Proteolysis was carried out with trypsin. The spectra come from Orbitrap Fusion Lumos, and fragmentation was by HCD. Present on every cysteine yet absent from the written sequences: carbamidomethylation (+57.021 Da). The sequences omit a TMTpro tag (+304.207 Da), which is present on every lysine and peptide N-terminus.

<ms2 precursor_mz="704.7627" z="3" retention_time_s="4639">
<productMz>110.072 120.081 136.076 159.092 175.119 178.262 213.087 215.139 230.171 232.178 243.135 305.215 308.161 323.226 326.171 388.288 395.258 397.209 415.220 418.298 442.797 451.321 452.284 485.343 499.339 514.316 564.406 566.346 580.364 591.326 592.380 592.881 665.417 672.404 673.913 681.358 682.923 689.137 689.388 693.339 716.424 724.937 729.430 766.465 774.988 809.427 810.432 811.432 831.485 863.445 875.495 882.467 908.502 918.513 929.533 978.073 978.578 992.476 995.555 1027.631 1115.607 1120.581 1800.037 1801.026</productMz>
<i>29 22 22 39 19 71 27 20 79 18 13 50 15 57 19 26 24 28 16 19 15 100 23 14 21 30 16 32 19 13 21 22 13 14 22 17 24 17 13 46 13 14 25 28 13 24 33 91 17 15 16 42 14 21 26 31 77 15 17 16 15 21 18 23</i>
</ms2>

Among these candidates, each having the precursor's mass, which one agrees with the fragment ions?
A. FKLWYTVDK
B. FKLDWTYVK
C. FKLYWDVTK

Answer: A
Looking at matched b and y ions, we get 12 for A, 6 for B and 8 for C.

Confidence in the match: 99%
Peak labels:
451.32,y1
305.22,intact tag
159.09,imm W
566.35,y2
766.47,y4
929.53,y5
452.28,b1
136.08,imm Y
120.08,imm F
592.88,b4++ 13C
673.91,b5++
592.38,b4++
499.34,b3++
831.49,b8++
442.80,b2++
1115.61,y6
665.42,y3